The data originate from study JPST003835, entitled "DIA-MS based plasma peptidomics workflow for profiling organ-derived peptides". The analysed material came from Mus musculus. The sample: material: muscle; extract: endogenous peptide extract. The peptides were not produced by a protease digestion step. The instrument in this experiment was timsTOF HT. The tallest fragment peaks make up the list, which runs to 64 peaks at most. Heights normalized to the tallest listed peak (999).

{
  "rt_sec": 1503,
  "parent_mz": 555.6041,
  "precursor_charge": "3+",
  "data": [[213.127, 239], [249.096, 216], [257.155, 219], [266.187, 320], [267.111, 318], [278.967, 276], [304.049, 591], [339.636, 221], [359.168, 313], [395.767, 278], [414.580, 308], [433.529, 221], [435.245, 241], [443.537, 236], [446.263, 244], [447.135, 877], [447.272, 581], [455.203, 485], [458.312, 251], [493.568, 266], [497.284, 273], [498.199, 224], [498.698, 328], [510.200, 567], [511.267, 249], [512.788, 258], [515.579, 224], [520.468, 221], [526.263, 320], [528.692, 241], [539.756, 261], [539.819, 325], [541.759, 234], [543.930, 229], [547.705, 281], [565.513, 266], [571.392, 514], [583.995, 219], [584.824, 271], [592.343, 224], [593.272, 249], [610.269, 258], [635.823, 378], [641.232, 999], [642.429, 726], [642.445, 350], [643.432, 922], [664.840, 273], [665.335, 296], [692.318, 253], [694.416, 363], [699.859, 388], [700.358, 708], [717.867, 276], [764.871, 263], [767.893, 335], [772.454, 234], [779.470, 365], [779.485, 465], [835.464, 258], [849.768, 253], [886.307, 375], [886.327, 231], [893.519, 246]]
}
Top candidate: HEAGDMMGGHAIRILG (99%)
Modifications: none | Elemental formula: C69H113N23O21S2 | Precursor error: -1.1 ppm | Cleavages seen: 9 of 15 | Protein: Cathepsin B (Ctsb, P10605) | Protein positions: 269-284 | Precursor neutral mass: 1663.790 Da
Peak identities: b2-H2O 249.096, b2 267.111, y9++ 447.272, y4 458.312, b5 510.200, y10++ 512.788, b11++ 547.705, y5 571.392, y12++ 635.823, b6 641.232, y6 642.429, y14++ 699.859, y7 779.485, b9 886.327, y9 893.519